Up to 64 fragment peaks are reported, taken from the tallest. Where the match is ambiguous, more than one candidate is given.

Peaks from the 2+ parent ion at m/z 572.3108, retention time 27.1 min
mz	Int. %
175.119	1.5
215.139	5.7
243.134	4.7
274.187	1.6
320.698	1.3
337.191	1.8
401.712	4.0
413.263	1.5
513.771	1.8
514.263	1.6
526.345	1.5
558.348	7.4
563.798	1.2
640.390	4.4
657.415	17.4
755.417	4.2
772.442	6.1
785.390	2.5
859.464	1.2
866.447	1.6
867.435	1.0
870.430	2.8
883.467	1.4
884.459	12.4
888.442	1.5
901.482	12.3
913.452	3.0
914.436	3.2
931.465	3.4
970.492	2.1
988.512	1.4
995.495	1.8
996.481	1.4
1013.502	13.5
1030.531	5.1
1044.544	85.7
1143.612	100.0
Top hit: IEEDNLRRV
ID confidence: 99%
PTMs: none; Error: +2.3 ppm; Matched intensity: 61%; Taxon: Homo sapiens; Measured neutral mass: 1142.607 Da; Order taken from the database: N5-R7
Identified fragments: a(2) = 215.139 | b(2) = 243.134 | y(2) = 274.187 | y(5)-NH3(2+) = 320.698 | y(3)-NH3 = 413.263 | b(8)(2+) = 513.771 | y(4)-NH3 = 526.345 | parent-NH3(2+) = 563.798 | y(5)-NH3 = 640.390 | y(5) = 657.415 | y(6)-NH3 = 755.417 | y(6) = 772.442 | b(7) = 870.430 | y(7)-H2O = 883.467 | y(7)-NH3 = 884.459 | y(7) = 901.482 | y(8)-NH3 = 1013.502 | y(8) = 1030.531 | parent = 1143.612

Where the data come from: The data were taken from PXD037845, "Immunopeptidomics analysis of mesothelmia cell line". The sample derives from Homo sapiens. The peptides under study were measured in the absence of a protease digestion step. What were the spectra measured on? Orbitrap Fusion.